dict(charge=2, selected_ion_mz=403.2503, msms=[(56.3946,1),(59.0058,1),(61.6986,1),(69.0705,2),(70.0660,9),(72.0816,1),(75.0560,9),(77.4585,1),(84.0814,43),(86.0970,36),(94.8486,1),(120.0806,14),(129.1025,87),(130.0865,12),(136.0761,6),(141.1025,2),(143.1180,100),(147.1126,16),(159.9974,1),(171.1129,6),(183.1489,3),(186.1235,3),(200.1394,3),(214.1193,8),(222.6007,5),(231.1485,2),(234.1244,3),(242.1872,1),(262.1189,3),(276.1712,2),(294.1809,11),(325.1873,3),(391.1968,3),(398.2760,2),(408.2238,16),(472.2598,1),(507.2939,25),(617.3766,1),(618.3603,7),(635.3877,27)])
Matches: {"GIKVNFK": "99%"}
Elemental formula: C38H64N10O9
Precursor error: +0.3 ppm
Explained intensity: 89%
Cleavages seen: 5 of 6
Taxon: Aequorea victoria
Order not shown by the fragments: G1-I2
Identified fragments: 72.0816: Imm-V; 84.0814: Imm-K-NH3; 86.0970: Imm-L/I; 120.0806: Imm-F; 129.1025: y1-H2O; 130.0865: y1-NH3; 143.1180: a2; 147.1126: y1; 171.1129: b2; 186.1235: VN-CO internal; 214.1193: VN internal; 234.1244: NF-CO internal; 242.1872: IK internal; 262.1189: NF internal; 276.1712: y2-H2O; 294.1809: y2; 391.1968: y3-NH3; 398.2760: b4; 408.2238: y3; 507.2939: y4; 618.3603: y5-NH3; 635.3877: y5

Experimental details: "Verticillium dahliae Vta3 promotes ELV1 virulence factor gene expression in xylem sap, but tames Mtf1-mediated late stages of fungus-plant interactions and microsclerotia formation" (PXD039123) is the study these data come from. The sample under study is from Verticillium dahliae JR2. Experimental condition: strain: JR2; material: mycelium; medium: potato dextrose medium; time: 5 days growth; extract: GFP-Trap pull-down eluate. enzyme=trypsin. Spectrometer: Q Exactive HF. The peak lists were processed by MaxQuant, which moves fragments of known charge to their 1+ m/z.